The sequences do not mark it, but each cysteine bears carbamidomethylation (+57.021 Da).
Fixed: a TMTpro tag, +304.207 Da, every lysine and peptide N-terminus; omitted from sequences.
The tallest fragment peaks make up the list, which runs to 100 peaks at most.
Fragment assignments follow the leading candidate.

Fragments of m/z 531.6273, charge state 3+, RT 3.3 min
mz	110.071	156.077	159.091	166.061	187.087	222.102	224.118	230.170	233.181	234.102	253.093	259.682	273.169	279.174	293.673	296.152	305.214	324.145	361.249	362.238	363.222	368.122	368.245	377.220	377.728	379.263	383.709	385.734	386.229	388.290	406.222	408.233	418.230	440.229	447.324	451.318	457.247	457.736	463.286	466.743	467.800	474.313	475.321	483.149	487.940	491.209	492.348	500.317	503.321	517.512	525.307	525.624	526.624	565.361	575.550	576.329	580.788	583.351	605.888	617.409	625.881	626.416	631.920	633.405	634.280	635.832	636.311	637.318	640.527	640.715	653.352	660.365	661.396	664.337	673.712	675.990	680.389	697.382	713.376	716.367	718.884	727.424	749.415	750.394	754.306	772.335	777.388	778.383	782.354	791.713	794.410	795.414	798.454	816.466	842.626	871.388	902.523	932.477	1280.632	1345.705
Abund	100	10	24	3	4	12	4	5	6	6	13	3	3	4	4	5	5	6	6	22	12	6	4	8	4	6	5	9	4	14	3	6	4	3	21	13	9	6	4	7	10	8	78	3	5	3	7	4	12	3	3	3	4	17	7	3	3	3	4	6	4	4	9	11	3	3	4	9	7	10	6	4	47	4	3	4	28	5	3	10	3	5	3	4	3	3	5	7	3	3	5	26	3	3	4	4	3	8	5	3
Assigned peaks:
- 451.318: y1 +K
- 565.361: y2 +N
- 680.389: y3 +D
- 795.414: y4 +N[Deamidated]
- 932.477: y5 +H
- 466.743: y5++
- 362.238: b1 +G
- 475.321: b2 +I
- 661.396: b3 +W
- 798.454: b4 +H
- 457.247: b5++ +N[Deamidated]
- 778.383: y4-NH3
- 457.736: y5-H2O++
- 447.324: a2
- 633.405: a3
- 525.624: parent-H2O+++
- 253.093: HN[Deamidated] internal
- 296.152: WH-CO internal
- 324.145: WH internal
- 368.122: HN[Deamidated]D internal
- 110.071: H immonium
- 159.091: W immonium
- 305.214: cleaved tag
Candidate sequences:
  GIWHN[Deamidated]DNK - 0.99
Modified residues: deamidation on N5; Molecular formula: C59[13C]14H111N15[15N]4O20; Calculated mass: 1591.8604 Da; Bonds covered: 7 of 7; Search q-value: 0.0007; Precursor neutral mass: 1591.860 Da; Order not fixed by the main ion series: none

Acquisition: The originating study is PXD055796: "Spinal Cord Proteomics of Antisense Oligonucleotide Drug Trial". This one is from Homo sapiens. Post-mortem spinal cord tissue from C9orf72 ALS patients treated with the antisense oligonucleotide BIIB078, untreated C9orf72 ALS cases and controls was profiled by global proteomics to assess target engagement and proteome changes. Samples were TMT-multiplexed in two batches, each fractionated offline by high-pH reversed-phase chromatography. Experimental condition: run type: fraction series; material: spinal cord tissue; extract: high-pH reversed-phase peptide fraction; fraction: 86. Enzyme: trypsin. Instrument: Orbitrap Astral; fragmentation: HCD.